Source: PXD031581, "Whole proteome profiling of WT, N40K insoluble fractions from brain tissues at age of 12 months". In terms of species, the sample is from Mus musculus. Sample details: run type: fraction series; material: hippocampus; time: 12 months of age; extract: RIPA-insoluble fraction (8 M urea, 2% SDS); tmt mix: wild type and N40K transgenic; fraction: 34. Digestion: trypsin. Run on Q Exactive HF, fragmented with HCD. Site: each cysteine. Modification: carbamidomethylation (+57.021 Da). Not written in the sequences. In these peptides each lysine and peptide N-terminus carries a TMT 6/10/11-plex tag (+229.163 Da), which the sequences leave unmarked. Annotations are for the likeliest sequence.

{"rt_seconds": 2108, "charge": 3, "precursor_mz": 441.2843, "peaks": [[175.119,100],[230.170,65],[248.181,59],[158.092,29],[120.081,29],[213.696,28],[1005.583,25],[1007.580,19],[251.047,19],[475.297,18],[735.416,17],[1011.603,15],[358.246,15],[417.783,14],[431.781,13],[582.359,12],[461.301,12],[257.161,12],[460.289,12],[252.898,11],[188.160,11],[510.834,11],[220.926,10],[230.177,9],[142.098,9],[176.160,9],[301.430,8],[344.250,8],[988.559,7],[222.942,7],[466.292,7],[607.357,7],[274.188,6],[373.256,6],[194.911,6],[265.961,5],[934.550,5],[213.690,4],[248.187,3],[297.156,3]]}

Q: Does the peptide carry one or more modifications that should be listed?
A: Modifications to report: none.

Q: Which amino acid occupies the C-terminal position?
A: Arginine, written R.

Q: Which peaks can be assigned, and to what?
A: 175.12 [y1 +R], 274.19 [y2 +V], 373.26 [y3 +V], 460.29 [y4 +S], 607.36 [y5 +F], 735.42 [y7 +GA], 358.25 [b3²⁺ +KGA], 431.78 [b4²⁺ +F], 475.30 [b5²⁺ +S], 158.09 [y1-NH3], 257.16 [y2-NH3], 466.29 [b5-H2O²⁺], 120.08 [imm. F], 230.17 [cleaved tag]

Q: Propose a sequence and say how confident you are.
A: KGAFSVVR [99%]

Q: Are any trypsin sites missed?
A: The count is 1, after K1.

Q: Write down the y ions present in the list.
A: y1, y2, y3, y4, y5 and y7.